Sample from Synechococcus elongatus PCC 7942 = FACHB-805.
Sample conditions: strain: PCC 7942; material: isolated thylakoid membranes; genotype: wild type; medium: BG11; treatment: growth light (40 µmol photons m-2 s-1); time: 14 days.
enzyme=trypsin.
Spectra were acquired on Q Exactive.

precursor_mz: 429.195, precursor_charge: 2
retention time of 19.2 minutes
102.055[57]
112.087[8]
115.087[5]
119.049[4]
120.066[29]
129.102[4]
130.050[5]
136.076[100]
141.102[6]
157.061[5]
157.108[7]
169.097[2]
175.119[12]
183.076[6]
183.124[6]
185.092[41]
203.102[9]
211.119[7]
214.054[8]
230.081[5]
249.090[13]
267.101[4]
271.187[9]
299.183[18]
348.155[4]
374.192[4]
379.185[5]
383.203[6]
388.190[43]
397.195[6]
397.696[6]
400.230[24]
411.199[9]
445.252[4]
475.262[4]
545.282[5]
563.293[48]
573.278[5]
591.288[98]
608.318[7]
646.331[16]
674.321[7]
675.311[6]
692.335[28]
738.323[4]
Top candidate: RAAEYM[+15.9949]T
Probability correct: 0.90
Mods: oxidation on M6 | Chemical formula: C35H56N10O13S | Monoisotopic mass: 856.3749 Da | Matched intensity: 61% | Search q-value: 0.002 | Neutral mass: 856.375 Da
Peaks accounted for: [(102.055, "y(1)-H2O"), (112.087, "Imm-R-NH3"), (120.066, "y(1)"), (136.076, "Imm-Y"), (203.102, "y(2)-CH4SO"), (211.119, "b(2)-NH3"), (249.090, "y(2)-H2O"), (267.101, "y(2)"), (271.187, "a(3)"), (299.183, "b(3)"), (397.195, "precursor-CH4SO++"), (411.199, "b(4)-NH3"), (563.293, "a(5)"), (573.278, "b(5)-H2O"), (591.288, "b(5)"), (674.321, "b(6)-CH4SO"), (738.323, "b(6)")]